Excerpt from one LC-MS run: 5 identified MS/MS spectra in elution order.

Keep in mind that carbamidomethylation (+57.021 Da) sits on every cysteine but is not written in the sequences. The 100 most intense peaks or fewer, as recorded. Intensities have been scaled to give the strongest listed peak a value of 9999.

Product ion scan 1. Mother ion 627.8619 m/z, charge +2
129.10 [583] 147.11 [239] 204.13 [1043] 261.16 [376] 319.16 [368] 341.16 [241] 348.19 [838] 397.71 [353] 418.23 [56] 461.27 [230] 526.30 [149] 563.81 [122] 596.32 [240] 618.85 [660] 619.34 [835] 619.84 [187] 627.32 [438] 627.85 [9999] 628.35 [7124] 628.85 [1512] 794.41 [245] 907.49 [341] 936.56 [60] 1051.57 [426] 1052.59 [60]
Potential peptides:
* VGRAPDKLVDGK, fairly confident
Annotation:
| m/z | ion |
|---|---|
| 204.13 | y2 |
| 619.34 | p-17^2 |
| 618.85 | p-18^2 |
| 129.10 | a2 |
| 319.16 | y3 |
| 596.32 | b6 |
| 147.11 | y1 |
| 619.84 | p-17^2 isotope |
| 526.30 | b10^2 |
| 936.56 | b9 |
| 418.23 | y4 |
Probably co-isolated: RMGHAGAIISGGK (2+, m/z 627.84): y3 261.16, y4 348.19, y5 461.27, b8 794.41, b9 907.49

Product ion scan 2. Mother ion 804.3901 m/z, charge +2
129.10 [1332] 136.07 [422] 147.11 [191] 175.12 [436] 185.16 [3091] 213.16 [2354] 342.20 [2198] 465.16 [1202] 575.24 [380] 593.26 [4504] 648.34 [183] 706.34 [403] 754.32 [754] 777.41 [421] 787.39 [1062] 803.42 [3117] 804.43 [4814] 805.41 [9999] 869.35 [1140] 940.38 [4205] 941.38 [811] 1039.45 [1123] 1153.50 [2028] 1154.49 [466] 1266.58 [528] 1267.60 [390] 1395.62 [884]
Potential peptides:
* LVELNVADSTEMMR, confident
Annotation:
| m/z | ion |
|---|---|
| 940.38 | y8 |
| 185.16 | a2 |
| 213.16 | b2 |
| 342.20 | b3 |
| 1153.50 | y10 |
| 869.35 | y7 |
| 1039.45 | y9 |
| 1395.62 | y12 |
| 941.38 | y8 isotope |
| 754.32 | y6 |
| 1266.58 | y11 |
| 175.12 | y1 |
| 1267.60 | y11 isotope |

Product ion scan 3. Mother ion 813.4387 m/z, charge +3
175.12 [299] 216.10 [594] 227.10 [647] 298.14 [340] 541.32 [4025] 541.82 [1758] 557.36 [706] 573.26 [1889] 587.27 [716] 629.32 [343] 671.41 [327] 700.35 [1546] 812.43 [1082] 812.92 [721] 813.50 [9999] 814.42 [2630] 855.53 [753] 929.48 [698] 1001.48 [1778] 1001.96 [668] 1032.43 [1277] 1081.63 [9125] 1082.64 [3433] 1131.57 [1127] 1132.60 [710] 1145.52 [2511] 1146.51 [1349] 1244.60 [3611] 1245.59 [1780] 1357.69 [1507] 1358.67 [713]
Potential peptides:
* SQGSEFSHTALVLPEALNPVLTK, fairly confident
Annotation:
| m/z | ion |
|---|---|
| 1081.63 | y10 |
| 541.32 | y10^2 |
| 1244.60 | b12 |
| 1082.64 | y10 isotope |
| 1145.52 | b11 |
| 573.26 | b11^2 |
| 1245.59 | b12 isotope |
| 541.82 | y10^2 isotope |
| 1357.69 | b13 |
| 1032.43 | b10 |
| 855.53 | y8 |
| 557.36 | y5 |
| 227.10 | int. PE |
| 216.10 | b2 |
| 298.14 | int. PEA |
| 671.41 | y6 |

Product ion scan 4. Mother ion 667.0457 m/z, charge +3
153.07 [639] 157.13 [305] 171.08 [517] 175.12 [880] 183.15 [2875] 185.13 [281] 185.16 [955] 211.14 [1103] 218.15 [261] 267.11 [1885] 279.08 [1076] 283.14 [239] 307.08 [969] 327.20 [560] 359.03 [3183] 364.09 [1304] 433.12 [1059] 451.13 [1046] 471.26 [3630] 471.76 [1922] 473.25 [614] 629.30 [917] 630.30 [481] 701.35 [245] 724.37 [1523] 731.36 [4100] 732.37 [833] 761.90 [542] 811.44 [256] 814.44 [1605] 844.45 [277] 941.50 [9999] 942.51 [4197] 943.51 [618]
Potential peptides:
* LAAAISFASLIPLGAQAADAK, fairly confident
Annotation:
| m/z | ion |
|---|---|
| 941.50 | y10 |
| 942.51 | y10 isotope |
| 731.36 | y8 |
| 471.26 | y10^2 |
| 183.15 | int. IP-28 |
| 471.76 | y10^2 isotope |
| 814.44 | b9-18 |
| 211.14 | int. IP |
| 732.37 | y8 isotope |
| 943.51 | y10 2nd isotope |
| 327.20 | b4 |
| 157.13 | a2 |
| 185.13 | b2 |
| 844.45 | y9 |
| 218.15 | y2 |

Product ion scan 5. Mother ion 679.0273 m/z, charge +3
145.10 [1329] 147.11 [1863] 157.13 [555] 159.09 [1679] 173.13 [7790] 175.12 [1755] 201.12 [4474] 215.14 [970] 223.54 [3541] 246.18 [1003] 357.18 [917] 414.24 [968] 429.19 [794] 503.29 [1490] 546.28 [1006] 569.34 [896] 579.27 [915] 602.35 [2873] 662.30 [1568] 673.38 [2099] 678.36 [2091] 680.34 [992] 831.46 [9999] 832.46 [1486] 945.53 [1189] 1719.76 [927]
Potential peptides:
* SISQYADGVVAISAAVAADVK, fairly confident
Annotation:
| m/z | ion |
|---|---|
| 831.46 | y9 |
| 173.13 | a2 |
| 201.12 | b2 |
| 602.35 | y6 |
| 673.38 | y7 |
| 147.11 | y1 |
| 503.29 | y5 |
| 832.46 | y9 isotope |
| 246.18 | y2 |
| 414.24 | y4-18 |
| 357.18 | int. VAAD |
| 579.27 | b5 |

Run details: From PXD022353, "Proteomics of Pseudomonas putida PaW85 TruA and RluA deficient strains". Sample: Pseudomonas putida KT2440. Conditions of this sample: strain: PaW85 (KT2440 isogenic); material: whole cells; genotype: truA deletion; medium: M9 glucose + casamino acids; time: mid-log phase. The digesting enzyme was trypsin. Mass spectrometer: LTQ Orbitrap XL.